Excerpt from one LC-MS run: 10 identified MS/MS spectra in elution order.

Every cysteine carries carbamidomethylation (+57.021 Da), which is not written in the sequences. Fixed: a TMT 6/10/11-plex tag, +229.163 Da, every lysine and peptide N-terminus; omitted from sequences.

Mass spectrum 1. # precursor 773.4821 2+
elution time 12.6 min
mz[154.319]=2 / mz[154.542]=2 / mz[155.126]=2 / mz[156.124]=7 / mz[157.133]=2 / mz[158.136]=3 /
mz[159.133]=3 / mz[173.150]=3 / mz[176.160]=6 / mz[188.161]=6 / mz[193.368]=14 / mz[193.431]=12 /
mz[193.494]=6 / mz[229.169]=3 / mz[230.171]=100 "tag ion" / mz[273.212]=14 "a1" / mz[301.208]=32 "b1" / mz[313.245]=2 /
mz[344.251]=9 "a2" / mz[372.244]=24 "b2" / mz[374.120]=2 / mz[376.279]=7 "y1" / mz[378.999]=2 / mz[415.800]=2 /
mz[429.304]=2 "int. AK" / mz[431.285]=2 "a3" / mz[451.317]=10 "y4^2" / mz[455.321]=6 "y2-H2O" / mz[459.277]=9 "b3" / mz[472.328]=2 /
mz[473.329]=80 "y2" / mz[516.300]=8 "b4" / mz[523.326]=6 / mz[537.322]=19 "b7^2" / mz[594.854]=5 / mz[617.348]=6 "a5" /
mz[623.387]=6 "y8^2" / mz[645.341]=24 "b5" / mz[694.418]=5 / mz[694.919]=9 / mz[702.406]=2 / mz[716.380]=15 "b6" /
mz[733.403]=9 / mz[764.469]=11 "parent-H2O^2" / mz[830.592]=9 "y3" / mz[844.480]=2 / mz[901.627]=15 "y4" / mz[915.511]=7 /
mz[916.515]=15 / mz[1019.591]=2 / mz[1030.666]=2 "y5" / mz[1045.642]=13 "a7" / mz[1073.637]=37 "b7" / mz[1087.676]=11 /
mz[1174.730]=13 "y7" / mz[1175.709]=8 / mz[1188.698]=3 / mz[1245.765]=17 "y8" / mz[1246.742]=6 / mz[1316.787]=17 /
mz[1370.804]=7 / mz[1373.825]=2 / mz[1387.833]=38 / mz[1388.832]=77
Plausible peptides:
* AASGEAKPK (prob. 0.99)
Cleavages seen: 8 of 8; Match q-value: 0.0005

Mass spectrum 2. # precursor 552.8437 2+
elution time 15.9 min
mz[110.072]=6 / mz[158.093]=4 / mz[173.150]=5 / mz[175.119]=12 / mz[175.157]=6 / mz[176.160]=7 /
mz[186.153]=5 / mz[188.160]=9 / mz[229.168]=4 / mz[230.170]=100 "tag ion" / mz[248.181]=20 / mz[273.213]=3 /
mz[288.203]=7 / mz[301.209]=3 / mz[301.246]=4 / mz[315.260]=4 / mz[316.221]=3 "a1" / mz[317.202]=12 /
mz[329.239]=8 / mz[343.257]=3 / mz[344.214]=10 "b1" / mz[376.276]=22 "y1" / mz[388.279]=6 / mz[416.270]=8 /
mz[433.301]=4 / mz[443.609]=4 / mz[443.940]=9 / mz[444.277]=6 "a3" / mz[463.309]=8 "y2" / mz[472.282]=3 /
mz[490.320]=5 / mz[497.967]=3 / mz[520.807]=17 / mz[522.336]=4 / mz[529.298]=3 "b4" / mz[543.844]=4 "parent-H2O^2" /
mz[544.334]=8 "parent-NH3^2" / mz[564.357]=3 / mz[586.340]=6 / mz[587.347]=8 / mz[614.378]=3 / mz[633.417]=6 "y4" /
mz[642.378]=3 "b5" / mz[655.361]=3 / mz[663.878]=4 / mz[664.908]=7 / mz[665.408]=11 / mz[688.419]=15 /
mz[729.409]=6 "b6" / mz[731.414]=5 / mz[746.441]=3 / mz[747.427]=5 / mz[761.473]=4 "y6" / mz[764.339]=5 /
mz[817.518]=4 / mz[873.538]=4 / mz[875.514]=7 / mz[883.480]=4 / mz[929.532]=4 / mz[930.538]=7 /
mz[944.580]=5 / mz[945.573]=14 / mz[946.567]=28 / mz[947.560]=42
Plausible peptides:
* NGAGLSK (prob. 0.90)
Cleavages seen: 5 of 6; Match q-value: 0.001; Source protein: Ribitol-5-phosphate transferase FKTN (FKTN, O75072); Position in protein: 36-42

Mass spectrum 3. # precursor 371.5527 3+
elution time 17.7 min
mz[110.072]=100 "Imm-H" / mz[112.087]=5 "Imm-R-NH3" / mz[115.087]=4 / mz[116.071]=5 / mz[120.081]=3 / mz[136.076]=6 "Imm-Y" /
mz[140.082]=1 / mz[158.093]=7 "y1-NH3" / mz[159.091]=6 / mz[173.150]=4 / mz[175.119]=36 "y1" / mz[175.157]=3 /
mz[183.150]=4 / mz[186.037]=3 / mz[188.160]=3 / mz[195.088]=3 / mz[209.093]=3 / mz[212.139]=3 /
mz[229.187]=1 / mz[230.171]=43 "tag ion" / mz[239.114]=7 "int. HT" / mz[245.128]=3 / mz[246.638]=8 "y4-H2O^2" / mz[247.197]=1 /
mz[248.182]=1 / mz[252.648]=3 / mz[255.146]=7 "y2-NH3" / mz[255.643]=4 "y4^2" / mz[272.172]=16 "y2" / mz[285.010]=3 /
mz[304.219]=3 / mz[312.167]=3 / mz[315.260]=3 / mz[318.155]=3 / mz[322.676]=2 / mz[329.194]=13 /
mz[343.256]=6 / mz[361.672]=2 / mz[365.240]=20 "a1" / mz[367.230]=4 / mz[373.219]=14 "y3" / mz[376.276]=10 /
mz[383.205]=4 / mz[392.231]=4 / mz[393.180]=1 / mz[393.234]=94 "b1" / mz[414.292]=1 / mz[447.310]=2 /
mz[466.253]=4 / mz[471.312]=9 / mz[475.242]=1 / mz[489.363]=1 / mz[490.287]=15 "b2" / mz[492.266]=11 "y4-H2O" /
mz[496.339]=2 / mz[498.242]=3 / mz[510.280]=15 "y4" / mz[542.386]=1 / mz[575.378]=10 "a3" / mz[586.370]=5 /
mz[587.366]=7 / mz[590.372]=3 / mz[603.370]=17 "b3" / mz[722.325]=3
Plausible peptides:
* YPIHTPR (prob. 0.99)
Cleavages seen: 6 of 6; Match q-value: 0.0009; Source protein: Aggrecan core protein (ACAN, P16112); Position in protein: 211-217

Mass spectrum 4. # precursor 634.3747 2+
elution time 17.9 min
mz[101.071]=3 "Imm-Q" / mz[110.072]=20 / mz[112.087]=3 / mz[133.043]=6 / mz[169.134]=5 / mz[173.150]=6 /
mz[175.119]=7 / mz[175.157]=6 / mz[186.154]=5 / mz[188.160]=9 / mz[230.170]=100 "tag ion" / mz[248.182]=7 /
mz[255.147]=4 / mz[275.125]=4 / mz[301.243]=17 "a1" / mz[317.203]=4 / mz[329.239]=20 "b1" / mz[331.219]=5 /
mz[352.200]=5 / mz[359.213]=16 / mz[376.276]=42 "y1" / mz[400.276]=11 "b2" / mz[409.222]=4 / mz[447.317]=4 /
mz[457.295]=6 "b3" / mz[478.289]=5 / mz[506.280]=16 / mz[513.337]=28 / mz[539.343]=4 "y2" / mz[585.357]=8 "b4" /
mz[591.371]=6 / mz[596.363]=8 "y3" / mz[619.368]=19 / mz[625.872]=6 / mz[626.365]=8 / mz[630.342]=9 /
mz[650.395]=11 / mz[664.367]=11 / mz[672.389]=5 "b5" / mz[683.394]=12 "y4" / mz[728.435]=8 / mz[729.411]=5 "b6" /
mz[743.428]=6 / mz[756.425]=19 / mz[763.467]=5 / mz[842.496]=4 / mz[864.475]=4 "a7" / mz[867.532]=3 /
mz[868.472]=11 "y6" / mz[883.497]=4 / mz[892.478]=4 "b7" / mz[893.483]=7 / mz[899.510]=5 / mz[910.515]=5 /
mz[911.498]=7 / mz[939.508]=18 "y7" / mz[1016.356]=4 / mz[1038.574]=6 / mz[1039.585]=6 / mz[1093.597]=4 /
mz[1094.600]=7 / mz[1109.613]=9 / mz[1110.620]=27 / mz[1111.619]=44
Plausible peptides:
* VAGQSGYK (prob. 0.99)
Cleavages seen: 7 of 7; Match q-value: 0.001; Source protein: Vitrin (VIT, Q6UXI7); Position in protein: 107-114

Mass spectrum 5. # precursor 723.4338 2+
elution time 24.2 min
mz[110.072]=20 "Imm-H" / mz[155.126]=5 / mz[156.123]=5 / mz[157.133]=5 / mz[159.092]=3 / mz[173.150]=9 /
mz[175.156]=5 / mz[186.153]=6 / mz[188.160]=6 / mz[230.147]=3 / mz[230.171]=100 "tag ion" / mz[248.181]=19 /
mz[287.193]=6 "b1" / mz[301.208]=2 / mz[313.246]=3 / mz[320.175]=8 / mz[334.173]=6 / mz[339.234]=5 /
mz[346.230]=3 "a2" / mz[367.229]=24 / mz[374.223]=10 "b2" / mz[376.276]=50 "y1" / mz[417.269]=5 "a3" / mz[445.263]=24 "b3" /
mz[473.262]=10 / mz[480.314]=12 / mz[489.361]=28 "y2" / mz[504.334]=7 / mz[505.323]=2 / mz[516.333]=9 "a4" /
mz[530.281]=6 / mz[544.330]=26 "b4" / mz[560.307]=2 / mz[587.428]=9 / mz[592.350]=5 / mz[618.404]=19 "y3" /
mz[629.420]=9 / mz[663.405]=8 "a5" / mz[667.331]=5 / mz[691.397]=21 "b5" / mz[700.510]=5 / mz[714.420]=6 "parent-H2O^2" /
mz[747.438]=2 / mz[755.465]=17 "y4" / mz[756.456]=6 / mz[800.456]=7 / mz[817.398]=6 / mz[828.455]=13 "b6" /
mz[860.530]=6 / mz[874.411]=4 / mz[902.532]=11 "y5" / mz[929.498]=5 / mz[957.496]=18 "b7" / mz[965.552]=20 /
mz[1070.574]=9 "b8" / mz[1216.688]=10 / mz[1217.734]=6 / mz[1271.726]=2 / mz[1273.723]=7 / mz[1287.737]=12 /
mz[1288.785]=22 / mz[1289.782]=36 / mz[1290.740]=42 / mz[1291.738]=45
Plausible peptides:
* GSAVFHEIK (prob. 0.99)
Cleavages seen: 8 of 8; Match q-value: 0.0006; Source protein: Cartilage intermediate layer protein 1 (CILP, O75339); Position in protein: 561-569

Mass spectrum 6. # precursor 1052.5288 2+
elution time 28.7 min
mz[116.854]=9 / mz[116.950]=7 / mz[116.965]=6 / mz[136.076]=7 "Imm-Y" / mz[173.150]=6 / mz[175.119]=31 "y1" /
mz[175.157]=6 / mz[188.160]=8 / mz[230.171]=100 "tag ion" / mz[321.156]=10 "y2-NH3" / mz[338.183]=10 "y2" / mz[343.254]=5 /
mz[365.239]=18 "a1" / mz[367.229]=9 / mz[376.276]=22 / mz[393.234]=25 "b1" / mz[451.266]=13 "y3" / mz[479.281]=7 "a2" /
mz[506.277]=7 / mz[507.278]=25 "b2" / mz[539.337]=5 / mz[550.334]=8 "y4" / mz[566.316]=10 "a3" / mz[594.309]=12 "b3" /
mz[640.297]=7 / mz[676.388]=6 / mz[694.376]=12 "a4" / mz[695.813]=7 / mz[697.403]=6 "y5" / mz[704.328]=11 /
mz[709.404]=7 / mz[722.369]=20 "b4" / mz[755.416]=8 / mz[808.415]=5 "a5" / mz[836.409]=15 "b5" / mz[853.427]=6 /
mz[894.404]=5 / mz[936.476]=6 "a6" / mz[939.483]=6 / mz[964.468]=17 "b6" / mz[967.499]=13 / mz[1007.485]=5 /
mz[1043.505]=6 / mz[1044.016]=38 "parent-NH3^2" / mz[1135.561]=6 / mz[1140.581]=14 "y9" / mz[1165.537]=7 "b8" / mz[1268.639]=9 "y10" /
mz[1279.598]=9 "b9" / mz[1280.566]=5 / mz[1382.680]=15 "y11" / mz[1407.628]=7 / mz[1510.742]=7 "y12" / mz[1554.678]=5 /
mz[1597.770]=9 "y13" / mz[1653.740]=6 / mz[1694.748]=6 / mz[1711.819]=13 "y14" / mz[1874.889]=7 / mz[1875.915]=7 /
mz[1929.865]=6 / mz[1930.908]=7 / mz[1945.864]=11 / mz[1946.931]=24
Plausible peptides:
* YNSQNQSNNQFVLYR (prob. 0.99)
Cleavages seen: 13 of 14; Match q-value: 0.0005; Source protein: Kininogen-1 (KNG1, P01042); Position in protein: 44-58

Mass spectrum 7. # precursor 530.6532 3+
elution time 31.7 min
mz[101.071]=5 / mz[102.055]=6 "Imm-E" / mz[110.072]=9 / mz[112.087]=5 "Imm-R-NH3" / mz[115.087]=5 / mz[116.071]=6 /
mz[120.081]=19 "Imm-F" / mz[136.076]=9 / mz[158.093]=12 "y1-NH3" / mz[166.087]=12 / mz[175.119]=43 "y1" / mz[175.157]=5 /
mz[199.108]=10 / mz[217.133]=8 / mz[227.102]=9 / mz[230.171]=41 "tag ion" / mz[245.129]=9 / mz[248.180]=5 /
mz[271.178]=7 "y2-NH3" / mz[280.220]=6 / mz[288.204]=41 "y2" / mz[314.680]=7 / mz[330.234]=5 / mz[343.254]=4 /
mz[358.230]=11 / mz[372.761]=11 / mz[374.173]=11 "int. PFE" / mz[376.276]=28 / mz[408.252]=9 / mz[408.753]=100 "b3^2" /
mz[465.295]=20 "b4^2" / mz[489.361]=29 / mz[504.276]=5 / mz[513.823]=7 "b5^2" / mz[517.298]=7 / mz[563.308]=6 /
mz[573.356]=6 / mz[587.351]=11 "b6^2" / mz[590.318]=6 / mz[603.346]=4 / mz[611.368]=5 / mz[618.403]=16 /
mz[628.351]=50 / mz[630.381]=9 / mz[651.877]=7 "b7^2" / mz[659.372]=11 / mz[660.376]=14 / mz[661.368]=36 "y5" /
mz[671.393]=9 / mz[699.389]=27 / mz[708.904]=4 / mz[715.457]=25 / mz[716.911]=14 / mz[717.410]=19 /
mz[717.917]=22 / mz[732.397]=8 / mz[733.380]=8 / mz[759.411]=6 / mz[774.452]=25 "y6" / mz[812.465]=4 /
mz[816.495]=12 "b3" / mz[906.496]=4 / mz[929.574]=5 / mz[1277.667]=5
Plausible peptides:
* KNDIPFELR (prob. 0.99)
Cleavages seen: 6 of 8; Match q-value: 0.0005; Source protein: Glutathione S-transferase theta-1 (GSTT1, P30711); Position in protein: 23-31

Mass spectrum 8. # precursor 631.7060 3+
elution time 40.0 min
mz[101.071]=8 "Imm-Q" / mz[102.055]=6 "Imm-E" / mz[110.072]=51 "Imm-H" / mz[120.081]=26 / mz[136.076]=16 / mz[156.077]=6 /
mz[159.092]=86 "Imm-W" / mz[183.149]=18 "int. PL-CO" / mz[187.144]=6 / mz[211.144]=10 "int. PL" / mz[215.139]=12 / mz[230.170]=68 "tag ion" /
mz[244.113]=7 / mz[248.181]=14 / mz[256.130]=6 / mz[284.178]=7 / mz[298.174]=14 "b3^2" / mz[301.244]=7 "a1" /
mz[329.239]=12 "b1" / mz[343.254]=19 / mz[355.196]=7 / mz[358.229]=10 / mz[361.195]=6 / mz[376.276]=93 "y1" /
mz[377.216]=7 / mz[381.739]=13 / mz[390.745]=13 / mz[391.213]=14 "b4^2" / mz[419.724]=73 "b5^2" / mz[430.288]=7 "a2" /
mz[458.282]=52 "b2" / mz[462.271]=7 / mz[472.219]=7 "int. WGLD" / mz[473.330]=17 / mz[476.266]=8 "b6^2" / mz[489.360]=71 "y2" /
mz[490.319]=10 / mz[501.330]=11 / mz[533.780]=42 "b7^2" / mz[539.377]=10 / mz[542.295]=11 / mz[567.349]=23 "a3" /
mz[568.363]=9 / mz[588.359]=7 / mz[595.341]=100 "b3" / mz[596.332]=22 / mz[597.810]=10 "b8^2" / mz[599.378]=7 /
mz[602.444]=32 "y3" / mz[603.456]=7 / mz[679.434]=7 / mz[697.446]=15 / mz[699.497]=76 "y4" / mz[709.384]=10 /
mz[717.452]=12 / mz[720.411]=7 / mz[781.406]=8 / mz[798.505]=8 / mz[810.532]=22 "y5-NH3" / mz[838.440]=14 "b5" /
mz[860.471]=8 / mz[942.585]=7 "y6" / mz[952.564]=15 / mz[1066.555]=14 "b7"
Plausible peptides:
* VEHWGLDQPLLK (prob. 0.99)
Cleavages seen: 11 of 11; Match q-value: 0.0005; Source protein: HLA class II histocompatibility antigen, DP alpha 1 chain (HLA-DPA1, P20036); Position in protein: 196-207

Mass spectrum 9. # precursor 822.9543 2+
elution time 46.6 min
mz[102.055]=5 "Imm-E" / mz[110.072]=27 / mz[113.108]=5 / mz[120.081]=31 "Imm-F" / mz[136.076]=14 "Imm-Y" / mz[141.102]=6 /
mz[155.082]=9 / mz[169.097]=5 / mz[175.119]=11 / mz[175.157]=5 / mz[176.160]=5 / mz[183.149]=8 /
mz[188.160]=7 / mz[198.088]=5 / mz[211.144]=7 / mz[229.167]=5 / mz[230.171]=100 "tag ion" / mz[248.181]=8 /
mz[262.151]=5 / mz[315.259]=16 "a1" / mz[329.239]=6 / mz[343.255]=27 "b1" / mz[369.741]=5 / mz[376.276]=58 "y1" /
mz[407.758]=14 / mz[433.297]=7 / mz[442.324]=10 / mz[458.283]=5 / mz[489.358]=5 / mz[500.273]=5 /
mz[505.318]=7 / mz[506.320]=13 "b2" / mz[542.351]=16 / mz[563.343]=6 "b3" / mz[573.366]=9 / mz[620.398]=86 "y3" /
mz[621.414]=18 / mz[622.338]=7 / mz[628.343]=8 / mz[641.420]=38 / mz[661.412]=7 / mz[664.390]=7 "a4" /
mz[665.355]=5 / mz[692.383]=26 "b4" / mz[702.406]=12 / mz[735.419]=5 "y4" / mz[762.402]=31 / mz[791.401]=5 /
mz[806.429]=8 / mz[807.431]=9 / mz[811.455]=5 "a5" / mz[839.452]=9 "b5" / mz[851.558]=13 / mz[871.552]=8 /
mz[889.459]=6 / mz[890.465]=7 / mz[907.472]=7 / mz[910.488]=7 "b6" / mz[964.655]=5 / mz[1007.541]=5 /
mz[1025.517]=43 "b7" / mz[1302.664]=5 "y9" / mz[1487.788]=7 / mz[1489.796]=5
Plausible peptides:
* LYGEFADPFK (prob. 0.99)
Cleavages seen: 8 of 9; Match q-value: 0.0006; Source protein: Nuclear pore complex protein Nup155 (NUP155, O75694); Position in protein: 1188-1197

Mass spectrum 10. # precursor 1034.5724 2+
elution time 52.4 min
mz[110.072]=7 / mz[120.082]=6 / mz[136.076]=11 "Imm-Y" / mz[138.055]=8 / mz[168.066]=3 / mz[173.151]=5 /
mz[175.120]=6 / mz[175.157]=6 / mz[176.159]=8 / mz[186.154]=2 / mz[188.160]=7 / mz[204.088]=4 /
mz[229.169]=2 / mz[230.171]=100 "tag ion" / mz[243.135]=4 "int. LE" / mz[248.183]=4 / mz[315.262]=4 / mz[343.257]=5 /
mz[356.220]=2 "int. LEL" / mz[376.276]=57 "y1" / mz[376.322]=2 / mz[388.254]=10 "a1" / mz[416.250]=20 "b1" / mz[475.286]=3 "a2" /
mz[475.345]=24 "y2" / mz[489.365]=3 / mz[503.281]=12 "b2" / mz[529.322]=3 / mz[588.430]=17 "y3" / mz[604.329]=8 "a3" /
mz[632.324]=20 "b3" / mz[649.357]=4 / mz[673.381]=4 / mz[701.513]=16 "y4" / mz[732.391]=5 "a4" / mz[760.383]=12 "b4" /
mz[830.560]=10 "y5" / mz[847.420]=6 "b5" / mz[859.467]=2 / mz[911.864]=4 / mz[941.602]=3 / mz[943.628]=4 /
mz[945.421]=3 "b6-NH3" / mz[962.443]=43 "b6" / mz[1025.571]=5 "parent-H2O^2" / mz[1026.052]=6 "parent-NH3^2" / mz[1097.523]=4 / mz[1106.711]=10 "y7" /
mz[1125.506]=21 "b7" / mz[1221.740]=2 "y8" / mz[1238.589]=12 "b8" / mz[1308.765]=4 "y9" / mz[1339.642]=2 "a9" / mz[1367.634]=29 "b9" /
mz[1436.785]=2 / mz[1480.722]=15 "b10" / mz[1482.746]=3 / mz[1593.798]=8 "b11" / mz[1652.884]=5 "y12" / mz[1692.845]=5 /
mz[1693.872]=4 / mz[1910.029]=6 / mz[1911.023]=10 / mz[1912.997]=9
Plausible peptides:
* WSEQSDYLELLVK (prob. 0.99)
Cleavages seen: 12 of 12; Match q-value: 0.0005; Source protein: Leukocyte-associated immunoglobulin-like receptor 1 (LAIR1, Q6GTX8); Position in protein: 109-121

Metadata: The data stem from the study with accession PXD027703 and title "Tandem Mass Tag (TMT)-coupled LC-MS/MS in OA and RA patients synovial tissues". Sample: Homo sapiens. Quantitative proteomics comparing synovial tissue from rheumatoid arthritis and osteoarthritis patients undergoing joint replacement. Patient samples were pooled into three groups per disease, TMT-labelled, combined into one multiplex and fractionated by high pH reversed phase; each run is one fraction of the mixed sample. Conditions of this sample: run type: fraction series; material: synovial tissue; mixed groups: rheumatoid arthritis pools and osteoarthritis pools; extract: high pH reversed-phase peptide fraction. Protease: trypsin. Setup: Q Exactive, HCD.